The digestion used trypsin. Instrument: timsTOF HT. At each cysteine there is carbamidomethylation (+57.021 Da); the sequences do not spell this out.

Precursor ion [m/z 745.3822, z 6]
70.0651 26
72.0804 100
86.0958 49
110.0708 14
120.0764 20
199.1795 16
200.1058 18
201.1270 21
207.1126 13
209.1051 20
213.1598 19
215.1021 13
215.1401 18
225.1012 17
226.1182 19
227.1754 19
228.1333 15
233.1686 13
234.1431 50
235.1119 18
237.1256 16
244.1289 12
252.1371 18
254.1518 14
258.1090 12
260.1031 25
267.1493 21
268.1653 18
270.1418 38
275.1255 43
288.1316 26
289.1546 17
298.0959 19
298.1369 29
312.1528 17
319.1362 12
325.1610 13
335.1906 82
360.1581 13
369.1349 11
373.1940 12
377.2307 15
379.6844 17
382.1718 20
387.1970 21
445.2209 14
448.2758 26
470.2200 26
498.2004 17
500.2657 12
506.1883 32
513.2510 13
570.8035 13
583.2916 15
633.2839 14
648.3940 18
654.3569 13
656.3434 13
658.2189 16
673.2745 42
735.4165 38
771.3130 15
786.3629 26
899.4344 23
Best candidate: (fo)-FLSHCLLVTLACHHPAEFTPAVHASLDKFFSAVSTVLTSK, probability 0.40
Precursor neutral mass: 4466.250 Da
Interpreted peaks:
234.1431 → y2
335.1906 → y3
448.2758 → y4
648.3940 → y6
735.4165 → y7
289.1546 → b2
513.2510 → b4
673.2745 → b5
786.3629 → b6
899.4344 → b7
268.1653 → int. PAV
270.1418 → int. TPA
298.1369 → int. PAE
369.1349 → int. ACH
506.1883 → int. ACHH
70.0651 → imm P
72.0804 → imm V
86.0958 → imm L/I
110.0708 → imm H